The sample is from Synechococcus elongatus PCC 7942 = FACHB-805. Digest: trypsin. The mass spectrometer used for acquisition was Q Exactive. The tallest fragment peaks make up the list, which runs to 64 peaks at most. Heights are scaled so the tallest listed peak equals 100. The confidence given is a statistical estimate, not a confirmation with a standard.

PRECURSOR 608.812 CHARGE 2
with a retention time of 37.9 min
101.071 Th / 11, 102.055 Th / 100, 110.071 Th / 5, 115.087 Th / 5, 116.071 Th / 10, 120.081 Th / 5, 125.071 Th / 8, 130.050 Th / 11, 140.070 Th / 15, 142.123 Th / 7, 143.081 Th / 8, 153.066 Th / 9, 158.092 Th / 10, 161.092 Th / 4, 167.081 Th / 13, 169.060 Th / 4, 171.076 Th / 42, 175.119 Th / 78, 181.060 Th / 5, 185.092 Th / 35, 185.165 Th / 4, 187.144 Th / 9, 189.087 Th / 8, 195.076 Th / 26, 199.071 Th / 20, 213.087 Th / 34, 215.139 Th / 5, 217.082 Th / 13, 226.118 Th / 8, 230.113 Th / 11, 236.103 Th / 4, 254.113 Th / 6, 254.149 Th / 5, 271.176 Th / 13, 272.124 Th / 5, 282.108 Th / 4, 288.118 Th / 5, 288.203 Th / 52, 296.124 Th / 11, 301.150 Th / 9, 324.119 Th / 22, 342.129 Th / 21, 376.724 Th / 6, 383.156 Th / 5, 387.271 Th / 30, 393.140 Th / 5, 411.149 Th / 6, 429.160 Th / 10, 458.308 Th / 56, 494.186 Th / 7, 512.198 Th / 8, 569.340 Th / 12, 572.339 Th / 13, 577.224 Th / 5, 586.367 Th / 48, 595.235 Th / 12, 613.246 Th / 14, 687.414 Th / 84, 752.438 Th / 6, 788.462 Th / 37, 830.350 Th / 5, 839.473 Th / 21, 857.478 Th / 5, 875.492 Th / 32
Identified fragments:
175.119 y1
288.203 y2
387.271 y3
458.308 y4
586.367 y5
687.414 y6
788.462 y7
875.492 y8
213.087 b2
342.129 b3
429.160 b4
830.350 b8
158.092 y1-NH3
271.176 y2-NH3
569.340 y5-NH3
857.478 y8-H2O
195.076 b2-H2O
324.119 b3-H2O
411.149 b4-H2O
512.198 b5-H2O
613.246 b6-H2O
185.092 a2
161.092 internal ST-CO
171.076 internal ST-H2O
189.087 internal ST
199.071 internal ES-H2O
217.082 internal ES
230.113 internal TQ
301.150 internal TQA
101.071 Imm-Q
102.055 Imm-E
Proposed sequence: [-17.0265]-QTESTTQAVIR
Probability: 0.99
Close rivals: none
Chemical formula: C50H85N15O20; Theoretical neutral mass: 1215.6095 Da; Matched intensity: 77%; Protein: Phycobiliprotein ApcE (apcE, P28035); Species: Synechococcus sp.; Observed mass: 1215.609 Da